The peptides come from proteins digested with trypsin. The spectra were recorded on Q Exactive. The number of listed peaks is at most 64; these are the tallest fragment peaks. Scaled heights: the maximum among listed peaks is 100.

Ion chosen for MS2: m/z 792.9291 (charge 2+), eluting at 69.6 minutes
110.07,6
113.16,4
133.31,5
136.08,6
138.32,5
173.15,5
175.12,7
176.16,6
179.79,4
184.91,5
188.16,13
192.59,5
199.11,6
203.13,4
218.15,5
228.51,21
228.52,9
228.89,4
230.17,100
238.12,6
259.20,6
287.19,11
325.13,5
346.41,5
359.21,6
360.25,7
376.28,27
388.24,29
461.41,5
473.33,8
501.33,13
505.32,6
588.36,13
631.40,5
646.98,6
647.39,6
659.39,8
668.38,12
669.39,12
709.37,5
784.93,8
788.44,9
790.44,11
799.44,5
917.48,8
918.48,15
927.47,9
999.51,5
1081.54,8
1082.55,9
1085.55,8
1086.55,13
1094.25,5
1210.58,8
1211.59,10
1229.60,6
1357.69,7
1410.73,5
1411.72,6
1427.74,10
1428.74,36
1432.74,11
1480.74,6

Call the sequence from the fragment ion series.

The precursor has m/z 792.9291 and charge 2+, which gives a neutral mass of 1583.844 Da.

The y ladder begins at 19.018 (water plus a proton) and is read from the C-terminus:
y1 376.28: +357.26 = K(+229.16)
y2 505.32: +129.04 = E
y3 668.38: +163.06 = Y
Delta mass, final y ion to intact peptide (MH+): 916.47 = a gap, left open

b series from the N-terminal end, starting value H+ (1.007):
b1 287.19: +286.18 = G with the terminal +229.16
b2 388.24: +101.05 = T
b3 501.33: +113.09 = L/I
b4 588.36: +87.03 = S
b5 659.39: +71.03 = A
b6 788.44: +129.05 = E
b7 917.48: +129.04 = E
Between the last b ion and the whole peptide (MH+ - H2O): 649.36 = a gap, left open

The matched peptide is [TMT6plex]-GTISAEEYEK[TMT6plex], calculated mass 1583.845 Da. The steps do not tell L from I, so the letters chosen there are not shown by the ladders.

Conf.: very strong, 99%
Explained peaks: [(376.28, "y(1) +K[TMT6plex]"), (505.32, "y(2) +E"), (668.38, "y(3) +Y"), (287.19, "b(1) +[TMT6plex]-G"), (388.24, "b(2) +T"), (501.33, "b(3) +I"), (588.36, "b(4) +S"), (659.39, "b(5) +A"), (788.44, "b(6) +E"), (917.48, "b(7) +E"), (259.20, "a(1)"), (360.25, "a(2)"), (473.33, "a(3)"), (631.40, "a(5)"), (136.08, "immonium Y"), (230.17, "tag ion")]